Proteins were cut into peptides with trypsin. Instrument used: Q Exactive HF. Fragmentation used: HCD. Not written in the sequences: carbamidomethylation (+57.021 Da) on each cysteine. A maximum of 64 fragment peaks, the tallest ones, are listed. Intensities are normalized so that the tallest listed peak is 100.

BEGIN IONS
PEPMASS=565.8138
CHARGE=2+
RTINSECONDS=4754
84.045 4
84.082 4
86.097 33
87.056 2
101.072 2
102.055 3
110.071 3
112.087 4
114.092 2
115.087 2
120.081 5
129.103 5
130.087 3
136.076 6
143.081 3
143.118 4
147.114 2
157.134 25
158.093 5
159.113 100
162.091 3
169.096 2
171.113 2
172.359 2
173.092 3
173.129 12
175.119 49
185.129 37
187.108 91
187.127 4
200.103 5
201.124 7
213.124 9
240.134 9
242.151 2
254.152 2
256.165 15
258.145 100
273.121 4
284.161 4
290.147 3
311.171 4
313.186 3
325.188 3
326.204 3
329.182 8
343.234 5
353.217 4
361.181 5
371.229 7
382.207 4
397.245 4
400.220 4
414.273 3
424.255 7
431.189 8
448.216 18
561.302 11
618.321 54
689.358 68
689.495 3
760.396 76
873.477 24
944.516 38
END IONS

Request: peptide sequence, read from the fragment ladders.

The 2+ precursor at m/z 565.8138 corresponds to a neutral mass of 1129.613 Da.

y series, C-terminal end first, starting from the mass of water plus a proton (19.018):
y1 175.119: +156.101 = R
y2 290.147: +115.028 = D
y3 361.181: +71.034 = A
y4 448.216: +87.035 = S
y5 561.302: +113.086 = L/I
y6 618.321: +57.019 = G
y7 689.358: +71.037 = A
y8 760.396: +71.038 = A
y9 873.477: +113.081 = L/I
y10 944.516: +71.039 = A
Final y -> MH+: 186.10 = possibly S + V

The b-ion series, read from the N-terminus, with a start of 1.007 (one proton):
b2 187.108: +186.101 = possibly S + V
b3 258.145: +71.037 = A
b4 371.229: +113.084 = L/I

Sequence with mass gaps: {186.101}ALAAGLSADR. I and L are not distinguished.

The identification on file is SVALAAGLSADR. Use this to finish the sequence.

The gap of 186.101 is SV, calculated 186.100.
The whole peptide comes to 1129.609 Da, against 1129.613 measured.

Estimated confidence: almost certain, 99%
Labelled peaks:
- 175.119: y1
- 290.147: y2
- 361.181: y3
- 448.216: y4
- 561.302: y5
- 618.321: y6
- 689.358: y7
- 760.396: y8
- 873.477: y9
- 944.516: y10
- 187.108: b2
- 258.145: b3
- 371.229: b4
- 158.093: y1-NH3
- 273.121: y2-NH3
- 431.189: y4-NH3
- 169.096: b2-H2O
- 240.134: b3-H2O
- 353.217: b4-H2O
- 424.255: b5-H2O
- 159.113: a2
- 343.234: a4
- 115.087: internal AA-CO
- 143.081: internal AA
- 143.118: internal VA-CO
- 157.134: internal AL-CO
- 171.113: internal VA
- 173.129: internal LS-CO
- 185.129: internal AL
- 200.103: internal AAG
- 201.124: internal LS
- 242.151: internal AGL
- 256.165: internal ALA
- 313.186: internal LAAG
- 329.182: internal AGLS
- 86.097: imm. L/I
- 112.087: imm. R-NH3